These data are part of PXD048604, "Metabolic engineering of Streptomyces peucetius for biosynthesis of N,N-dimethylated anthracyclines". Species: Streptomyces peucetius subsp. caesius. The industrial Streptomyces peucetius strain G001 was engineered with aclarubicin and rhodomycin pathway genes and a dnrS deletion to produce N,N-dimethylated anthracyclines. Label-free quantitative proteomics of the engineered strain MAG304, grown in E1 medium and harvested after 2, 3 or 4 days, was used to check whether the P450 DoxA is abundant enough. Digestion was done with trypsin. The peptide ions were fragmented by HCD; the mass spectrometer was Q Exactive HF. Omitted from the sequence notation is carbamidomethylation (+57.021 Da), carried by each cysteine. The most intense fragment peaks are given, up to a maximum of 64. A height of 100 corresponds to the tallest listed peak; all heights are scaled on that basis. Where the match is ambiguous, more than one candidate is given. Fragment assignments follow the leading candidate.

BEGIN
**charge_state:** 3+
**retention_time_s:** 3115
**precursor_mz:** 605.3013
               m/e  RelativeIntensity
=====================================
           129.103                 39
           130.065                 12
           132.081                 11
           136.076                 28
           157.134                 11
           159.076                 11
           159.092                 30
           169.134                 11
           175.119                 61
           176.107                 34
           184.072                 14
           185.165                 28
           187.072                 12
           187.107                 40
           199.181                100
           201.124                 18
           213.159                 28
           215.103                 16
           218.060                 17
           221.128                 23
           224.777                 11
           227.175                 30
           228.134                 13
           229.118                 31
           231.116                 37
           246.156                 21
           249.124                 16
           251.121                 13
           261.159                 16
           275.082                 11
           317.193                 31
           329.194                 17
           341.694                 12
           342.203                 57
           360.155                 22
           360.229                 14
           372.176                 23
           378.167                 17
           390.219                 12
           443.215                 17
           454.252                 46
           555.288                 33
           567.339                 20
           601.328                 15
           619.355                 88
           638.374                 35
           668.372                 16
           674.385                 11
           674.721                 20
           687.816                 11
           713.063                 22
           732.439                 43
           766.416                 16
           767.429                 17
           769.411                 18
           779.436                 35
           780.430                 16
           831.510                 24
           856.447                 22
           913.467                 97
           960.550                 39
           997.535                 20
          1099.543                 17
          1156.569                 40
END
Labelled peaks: 175.119: y1 +R, 246.156: y2 +A, 317.193: y3 +A, 454.252: y4 +H, 567.339: y5 +I, 638.374: y6 +A, 769.411: y7 +M, 856.447: y8 +S, 913.467: y9 +G, 1099.543: y10 +W, 1156.569: y11 +G, 227.175: b2 +LL, 342.203: b3 +D, 199.181: a2, 275.082: internal GCG, 159.092: imm(W)
Likeliest peptide: LLDVGCGWGSMAIHAAR
Estimated confidence: secure, 99%
PTMs: only the fixed ones; Chemical formula: C78H124N24O22S2; Theoretical neutral mass: 1812.8763 Da; Error: +3.2 ppm; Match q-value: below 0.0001; Order taken from the database: V4-C6